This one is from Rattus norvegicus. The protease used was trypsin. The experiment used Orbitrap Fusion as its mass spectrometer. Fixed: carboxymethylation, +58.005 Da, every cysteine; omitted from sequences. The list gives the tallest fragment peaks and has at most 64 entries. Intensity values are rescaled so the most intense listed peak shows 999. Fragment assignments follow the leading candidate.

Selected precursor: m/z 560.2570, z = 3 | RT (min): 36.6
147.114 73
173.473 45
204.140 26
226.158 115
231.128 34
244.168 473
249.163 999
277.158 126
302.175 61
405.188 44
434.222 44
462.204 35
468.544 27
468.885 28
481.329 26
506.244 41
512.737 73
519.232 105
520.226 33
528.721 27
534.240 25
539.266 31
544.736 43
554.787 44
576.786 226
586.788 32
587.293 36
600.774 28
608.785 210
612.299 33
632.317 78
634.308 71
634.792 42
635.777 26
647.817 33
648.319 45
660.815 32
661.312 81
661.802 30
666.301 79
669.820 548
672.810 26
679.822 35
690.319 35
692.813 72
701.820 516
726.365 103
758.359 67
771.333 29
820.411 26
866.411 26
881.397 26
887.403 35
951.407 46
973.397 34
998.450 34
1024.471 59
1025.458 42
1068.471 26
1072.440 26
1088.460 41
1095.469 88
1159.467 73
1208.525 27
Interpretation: no reliable match
Observed mass: 1677.749 Da